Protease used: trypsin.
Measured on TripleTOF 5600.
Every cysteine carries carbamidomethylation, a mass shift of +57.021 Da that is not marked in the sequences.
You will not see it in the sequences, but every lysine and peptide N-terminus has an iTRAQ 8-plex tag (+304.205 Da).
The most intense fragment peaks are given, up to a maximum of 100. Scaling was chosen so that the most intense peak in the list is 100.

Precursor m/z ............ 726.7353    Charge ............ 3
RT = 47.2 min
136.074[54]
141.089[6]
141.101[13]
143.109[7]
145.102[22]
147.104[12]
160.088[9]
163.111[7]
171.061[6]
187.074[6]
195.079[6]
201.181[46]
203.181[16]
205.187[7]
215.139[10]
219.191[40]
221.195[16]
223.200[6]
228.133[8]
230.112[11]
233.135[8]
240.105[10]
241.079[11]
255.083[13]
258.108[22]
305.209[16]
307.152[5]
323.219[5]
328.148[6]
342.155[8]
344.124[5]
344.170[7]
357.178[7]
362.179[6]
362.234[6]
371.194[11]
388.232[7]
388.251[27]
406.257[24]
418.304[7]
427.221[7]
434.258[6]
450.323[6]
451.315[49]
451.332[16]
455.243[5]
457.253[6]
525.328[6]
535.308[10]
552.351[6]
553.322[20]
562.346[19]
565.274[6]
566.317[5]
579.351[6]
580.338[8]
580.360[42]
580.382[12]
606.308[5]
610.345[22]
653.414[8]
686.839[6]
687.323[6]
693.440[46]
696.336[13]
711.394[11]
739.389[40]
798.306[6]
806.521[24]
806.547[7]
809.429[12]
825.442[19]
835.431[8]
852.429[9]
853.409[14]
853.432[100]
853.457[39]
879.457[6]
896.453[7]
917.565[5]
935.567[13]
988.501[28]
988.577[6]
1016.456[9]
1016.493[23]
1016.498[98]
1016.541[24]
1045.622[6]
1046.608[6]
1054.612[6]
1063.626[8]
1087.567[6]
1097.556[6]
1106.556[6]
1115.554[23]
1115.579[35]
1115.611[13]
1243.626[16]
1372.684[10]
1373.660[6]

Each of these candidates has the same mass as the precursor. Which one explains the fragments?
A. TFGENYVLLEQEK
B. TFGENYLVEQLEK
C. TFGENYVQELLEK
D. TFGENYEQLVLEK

Best fit: C
Count the b and y ions that match: 10 for A, 9 for B, 15 for C and 9 for D.

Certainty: secure, 99%
Peak labels: y1 at 451.32; y2 at 580.36; y3 at 693.44; y4 at 806.52; y5 at 935.57; y6 at 1063.63; b1 at 406.26; b2 at 553.32; b3 at 610.35; b4 at 739.39; b5 at 853.43; b6 at 1016.50; b7 at 1115.58; b8 at 1243.63; b9 at 1372.68; y2-H2O at 562.35; y5-H2O at 917.57; y6-H2O at 1045.62; y6-NH3 at 1046.61; y9-H2O++ at 711.39; b2-H2O at 535.31; b5-H2O at 835.43; b7-H2O at 1097.56; a2 at 525.33; a5 at 825.44; a6 at 988.50; a7 at 1087.57; int. VQ at 228.13; int. QE-CO at 230.11; int. QE at 258.11; int. QEL at 371.19; immonium Y at 136.07; intact tag at 305.21